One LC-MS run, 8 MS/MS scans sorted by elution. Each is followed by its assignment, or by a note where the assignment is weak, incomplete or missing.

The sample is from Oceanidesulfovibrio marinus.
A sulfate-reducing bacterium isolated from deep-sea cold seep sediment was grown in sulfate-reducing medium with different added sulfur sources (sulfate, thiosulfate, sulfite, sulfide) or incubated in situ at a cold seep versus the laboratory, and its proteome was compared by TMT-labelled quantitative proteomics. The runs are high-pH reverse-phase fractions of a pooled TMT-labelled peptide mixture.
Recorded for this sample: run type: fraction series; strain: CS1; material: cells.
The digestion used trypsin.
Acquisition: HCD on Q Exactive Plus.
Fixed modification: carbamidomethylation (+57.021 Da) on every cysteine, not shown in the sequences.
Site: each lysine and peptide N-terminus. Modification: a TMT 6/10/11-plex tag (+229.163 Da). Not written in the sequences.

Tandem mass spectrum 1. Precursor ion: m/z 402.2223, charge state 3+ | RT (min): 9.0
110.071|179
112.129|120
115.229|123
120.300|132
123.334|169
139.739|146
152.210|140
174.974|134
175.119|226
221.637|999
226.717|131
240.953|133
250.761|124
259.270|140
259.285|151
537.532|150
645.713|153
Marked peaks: no ion series assigned
What it could be: unknown
Observed mass: 1203.645 Da

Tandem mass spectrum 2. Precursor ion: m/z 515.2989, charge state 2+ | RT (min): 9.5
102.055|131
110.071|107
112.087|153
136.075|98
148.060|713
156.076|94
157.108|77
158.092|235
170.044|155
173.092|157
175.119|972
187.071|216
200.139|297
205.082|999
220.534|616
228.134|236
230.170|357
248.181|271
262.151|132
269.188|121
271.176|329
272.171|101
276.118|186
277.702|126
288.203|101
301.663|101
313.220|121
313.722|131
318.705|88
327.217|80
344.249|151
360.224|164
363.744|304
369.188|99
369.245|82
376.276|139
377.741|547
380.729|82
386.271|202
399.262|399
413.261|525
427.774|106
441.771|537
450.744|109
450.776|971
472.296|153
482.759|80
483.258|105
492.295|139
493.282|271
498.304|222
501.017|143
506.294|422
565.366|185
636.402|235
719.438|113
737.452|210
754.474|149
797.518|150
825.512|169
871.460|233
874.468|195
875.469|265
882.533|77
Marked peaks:
E immonium 102.055
R-NH3 immonium 112.087
y1 148.060
y2-H2O 187.071
y2 205.082
cleaved tag 230.170
y3 276.118
b4-NH3^2+ 318.705
b4^2+ 327.217
b5^2+ 377.741
b1 386.271
b6^2+ 413.261
b7^2+ 441.771
prec-H2O^2+ 506.294
b3-NH3 565.366
b4-NH3 636.402
b5-NH3 737.452
b5 754.474
a6 797.518
b6 825.512
b7 882.533
What it could be:
1. RPVATAGE (55%)
2. none of these (45%)
Observed mass: 1028.583 Da

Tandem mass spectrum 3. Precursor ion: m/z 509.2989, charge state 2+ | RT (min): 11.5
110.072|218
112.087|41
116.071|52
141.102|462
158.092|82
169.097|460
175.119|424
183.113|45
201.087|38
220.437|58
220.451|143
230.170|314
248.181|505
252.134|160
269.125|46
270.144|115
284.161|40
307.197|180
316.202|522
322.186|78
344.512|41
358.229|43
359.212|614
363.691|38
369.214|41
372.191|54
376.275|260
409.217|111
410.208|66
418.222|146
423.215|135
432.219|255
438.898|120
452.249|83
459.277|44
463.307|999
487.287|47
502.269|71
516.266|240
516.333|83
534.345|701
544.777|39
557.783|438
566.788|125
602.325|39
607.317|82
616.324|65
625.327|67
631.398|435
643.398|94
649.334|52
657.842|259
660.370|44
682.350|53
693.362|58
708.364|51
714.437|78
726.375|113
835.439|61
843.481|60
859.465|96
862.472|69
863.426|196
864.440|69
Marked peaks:
R-NH3 immonium 112.087
y1-NH3 158.092
y1 175.119
cleaved tag 230.170
b1 358.229
b2 459.277
b4 643.398
y6 660.370
b5 714.437
b6 843.481
What it could be:
1. QTLAAER (50%)
2. none of these (50%)
Observed mass: 1016.583 Da

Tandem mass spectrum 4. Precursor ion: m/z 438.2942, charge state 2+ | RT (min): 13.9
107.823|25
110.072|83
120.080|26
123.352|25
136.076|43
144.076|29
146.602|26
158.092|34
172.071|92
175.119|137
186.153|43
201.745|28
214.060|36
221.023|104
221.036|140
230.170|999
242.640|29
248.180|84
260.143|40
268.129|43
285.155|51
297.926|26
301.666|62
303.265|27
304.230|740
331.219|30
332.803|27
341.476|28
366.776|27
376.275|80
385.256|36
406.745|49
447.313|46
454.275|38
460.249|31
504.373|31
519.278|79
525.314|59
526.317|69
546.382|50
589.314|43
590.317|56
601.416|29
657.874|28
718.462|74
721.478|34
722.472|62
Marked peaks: no ion series assigned
What it could be: unassigned
Observed mass: 874.574 Da

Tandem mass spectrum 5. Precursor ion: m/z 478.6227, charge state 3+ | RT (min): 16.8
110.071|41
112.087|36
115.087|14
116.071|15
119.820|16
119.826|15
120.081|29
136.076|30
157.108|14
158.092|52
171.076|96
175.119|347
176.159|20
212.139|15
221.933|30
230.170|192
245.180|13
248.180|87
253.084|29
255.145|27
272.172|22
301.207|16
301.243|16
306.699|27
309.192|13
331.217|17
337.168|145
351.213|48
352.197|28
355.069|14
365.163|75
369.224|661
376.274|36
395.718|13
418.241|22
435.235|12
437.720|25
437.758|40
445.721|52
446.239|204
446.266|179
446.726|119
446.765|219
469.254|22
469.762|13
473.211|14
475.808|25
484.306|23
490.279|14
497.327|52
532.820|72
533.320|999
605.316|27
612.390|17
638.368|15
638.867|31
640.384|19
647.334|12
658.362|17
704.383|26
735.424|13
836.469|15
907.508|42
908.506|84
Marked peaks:
R-NH3 immonium 112.087
Y immonium 136.076
y1-H2O 157.108
y1-NH3 158.092
y1 175.119
cleaved tag 230.170
y2-NH3 255.145
y2 272.172
b1 331.217
y3-H2O 351.213
y3-NH3 352.197
y3 369.224
b4^2+ 475.808
b5^2+ 533.320
int. YVKD 735.424
What it could be:
1. TYVKDPPR (85%)
2. none of these (15%)
Theoretical neutral mass: 1432.8444 Da
Intensity explained: 54%
Backbone bonds with an ion: 5 of 7
Observed mass: 1432.846 Da

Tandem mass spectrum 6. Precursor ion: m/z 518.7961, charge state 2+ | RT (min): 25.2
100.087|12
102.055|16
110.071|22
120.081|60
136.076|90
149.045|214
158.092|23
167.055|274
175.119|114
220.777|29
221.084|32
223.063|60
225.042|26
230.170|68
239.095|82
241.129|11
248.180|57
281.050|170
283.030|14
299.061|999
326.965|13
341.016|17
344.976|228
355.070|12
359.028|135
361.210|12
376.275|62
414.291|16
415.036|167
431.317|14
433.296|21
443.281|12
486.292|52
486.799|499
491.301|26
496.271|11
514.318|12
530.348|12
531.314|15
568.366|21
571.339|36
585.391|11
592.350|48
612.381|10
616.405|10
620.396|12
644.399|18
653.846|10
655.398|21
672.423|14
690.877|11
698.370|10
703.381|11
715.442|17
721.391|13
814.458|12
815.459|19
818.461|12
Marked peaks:
y1-NH3 158.092
y1 175.119
cleaved tag 230.170
b1 361.210
prec-CH4SO^2+ 486.799
b3 531.314
y6-CH4SO 612.381
a4 616.405
b4 644.399
b5 715.442
What it could be:
1. MVAIAM[+15.9949]R (80%)
2. none of these (20%)
Observed mass: 1035.578 Da

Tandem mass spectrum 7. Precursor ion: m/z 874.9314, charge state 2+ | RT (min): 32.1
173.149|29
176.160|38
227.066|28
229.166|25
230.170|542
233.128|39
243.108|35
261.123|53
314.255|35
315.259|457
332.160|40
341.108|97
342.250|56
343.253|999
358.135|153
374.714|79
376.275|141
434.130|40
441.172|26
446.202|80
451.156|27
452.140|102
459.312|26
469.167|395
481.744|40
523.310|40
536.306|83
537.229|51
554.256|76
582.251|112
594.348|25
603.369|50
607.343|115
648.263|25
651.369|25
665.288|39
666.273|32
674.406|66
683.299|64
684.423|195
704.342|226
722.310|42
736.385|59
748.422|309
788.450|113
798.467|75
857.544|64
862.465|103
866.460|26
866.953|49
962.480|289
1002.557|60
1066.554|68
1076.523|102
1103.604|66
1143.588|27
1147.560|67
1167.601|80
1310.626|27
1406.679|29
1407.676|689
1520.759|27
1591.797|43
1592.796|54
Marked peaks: no ion series assigned
What it could be: unknown
Observed mass: 1747.848 Da
Part of the spectrum fits: IPYANPEEACK, charge 2, m/z 875.47; its peaks: y1 376.275, y2 536.306, b3 603.369, y3 607.343, b4 674.406, y4 736.385, b5 788.450, y6 962.480, y7 1076.523, b8 1143.588, y8 1147.560, y9 1310.626, y10 1407.676

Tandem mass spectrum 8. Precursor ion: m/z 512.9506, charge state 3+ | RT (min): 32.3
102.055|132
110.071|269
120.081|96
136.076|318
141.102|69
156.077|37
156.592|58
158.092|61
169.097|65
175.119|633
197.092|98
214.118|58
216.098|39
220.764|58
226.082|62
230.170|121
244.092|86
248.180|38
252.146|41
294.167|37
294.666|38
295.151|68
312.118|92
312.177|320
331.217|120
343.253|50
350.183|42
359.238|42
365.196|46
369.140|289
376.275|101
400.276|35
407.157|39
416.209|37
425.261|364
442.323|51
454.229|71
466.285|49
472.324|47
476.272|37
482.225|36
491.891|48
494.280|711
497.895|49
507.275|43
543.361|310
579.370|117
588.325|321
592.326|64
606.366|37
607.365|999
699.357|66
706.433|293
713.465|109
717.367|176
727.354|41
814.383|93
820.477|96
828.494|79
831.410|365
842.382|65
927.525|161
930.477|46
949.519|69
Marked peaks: no ion series assigned
What it could be: unknown
Observed mass: 1535.830 Da